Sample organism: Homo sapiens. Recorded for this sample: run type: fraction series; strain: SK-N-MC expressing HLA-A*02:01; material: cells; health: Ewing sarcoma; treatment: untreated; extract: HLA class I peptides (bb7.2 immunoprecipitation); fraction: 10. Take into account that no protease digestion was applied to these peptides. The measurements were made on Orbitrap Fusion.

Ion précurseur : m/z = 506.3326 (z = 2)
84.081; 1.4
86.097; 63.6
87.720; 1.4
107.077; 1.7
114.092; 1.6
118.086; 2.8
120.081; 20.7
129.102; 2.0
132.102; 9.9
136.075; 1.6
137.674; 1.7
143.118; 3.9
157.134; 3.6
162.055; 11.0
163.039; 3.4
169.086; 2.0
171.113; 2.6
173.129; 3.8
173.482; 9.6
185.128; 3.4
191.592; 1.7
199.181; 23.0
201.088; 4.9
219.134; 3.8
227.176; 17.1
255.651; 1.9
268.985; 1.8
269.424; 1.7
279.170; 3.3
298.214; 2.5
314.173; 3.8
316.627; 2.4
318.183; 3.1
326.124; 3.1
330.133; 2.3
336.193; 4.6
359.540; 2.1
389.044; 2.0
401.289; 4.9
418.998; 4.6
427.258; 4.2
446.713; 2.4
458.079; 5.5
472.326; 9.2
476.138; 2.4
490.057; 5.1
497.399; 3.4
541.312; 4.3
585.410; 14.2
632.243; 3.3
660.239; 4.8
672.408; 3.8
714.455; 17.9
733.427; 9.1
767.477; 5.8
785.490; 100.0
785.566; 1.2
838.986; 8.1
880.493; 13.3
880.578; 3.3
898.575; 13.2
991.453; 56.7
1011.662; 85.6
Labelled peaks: 132.102 [y1] | 401.289 [y3] | 472.326 [y4] | 585.410 [y5] | 714.455 [y6] | 785.490 [y7] | 898.575 [y8] | 227.176 [b2] | 298.214 [b3] | 427.258 [b4] | 767.477 [b7] | 114.092 [y1-H2O] | 199.181 [a2] | 1011.662 [precursor] | 157.134 [int(LA-CO)] | 185.128 [int(LA)] | 201.088 [int(AE)] | 314.173 [int(LAE)] | 86.097 [immonium L/I]
Potential peptides:
1. ILAEIARIL (99%)
Elemental formula: C47H86N12O12
Theoretical neutral mass: 1010.6488 Da
Error: +1.8 ppm
Share of listed intensity explained: 62%
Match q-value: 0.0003
Protein: Anamorsin (CIAPIN1, Q6FI81)
Position in protein: 79-87
Organism: Homo sapiens
Measured neutral mass: 1010.651 Da
Stretches of unproven order: none